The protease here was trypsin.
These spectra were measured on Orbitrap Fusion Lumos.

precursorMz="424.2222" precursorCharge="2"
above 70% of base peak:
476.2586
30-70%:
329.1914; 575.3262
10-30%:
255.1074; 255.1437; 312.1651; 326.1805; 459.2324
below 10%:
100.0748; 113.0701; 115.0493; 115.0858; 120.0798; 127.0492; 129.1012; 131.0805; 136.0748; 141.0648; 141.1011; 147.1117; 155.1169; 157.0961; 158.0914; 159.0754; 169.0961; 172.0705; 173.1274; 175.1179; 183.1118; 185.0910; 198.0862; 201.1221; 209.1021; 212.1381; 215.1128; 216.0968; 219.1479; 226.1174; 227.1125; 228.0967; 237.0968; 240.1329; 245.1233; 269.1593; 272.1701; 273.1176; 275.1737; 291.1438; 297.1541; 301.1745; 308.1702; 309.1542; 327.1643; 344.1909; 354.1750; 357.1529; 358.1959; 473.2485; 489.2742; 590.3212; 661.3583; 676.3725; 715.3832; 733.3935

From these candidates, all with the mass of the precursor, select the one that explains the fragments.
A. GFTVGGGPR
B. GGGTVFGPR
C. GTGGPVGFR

Answer B: GGGTVFGPR.

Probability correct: 99%
What each peak is: b2 (115.0493), imm(F) (120.0798), int(GT-CO) (131.0805), int(GT-H2O) (141.0648), y1-NH3 (158.0914), int(GT) (159.0754), b3 (172.0705), int(TV-CO) (173.1274), y1 (175.1179), int(TV-H2O) (183.1118), int(GGT-H2O) (198.0862), int(TV) (201.1221), int(GGT) (216.0968), a4 (245.1233), b4-H2O (255.1074), y2-NH3 (255.1437), y2 (272.1701), b4 (273.1176), y3-NH3 (312.1651), y3 (329.1914), b5-H2O (354.1750), y7-H2O^2+ (358.1959), y4-NH3 (459.2324), y4 (476.2586), y5 (575.3262), y6 (676.3725), y7-H2O (715.3832), y7 (733.3935)